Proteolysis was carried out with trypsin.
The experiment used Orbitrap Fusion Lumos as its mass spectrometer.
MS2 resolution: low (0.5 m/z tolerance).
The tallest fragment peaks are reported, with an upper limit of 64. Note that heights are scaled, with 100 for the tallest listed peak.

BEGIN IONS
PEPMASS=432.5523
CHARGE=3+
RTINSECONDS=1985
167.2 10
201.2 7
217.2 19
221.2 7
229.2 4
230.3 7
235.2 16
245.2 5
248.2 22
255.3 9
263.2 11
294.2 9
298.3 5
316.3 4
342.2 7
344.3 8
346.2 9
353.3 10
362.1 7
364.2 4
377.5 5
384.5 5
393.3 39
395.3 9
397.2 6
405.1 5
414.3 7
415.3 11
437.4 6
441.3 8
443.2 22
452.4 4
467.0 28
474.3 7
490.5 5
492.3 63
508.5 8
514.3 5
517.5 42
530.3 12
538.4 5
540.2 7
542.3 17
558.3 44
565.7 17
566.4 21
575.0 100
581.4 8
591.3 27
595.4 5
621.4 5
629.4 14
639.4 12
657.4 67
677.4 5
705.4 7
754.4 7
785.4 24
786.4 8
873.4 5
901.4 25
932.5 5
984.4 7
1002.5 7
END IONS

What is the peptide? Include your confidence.
  FDTFH(+57.02)VPFTK	0.90

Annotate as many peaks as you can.
230.3 (y2-H2O), 235.2 (a2), 248.2 (y2), 263.2 (b2), 344.3 (b5-H2O(2+)), 346.2 (b3-H2O), 353.3 (b5(2+)), 364.2 (b3), 393.3 (y6(2+)), 395.3 (y3), 467.0 (y7(2+)), 474.3 (y4-H2O), 492.3 (y4), 517.5 (y8(2+)), 566.4 (b9-H2O(2+) or y9-NH3(2+)), 575.0 (y9(2+)), 591.3 (y5), 705.4 (b5), 785.4 (y6), 786.4 (y6+i), 901.4 (b7), 932.5 (y7)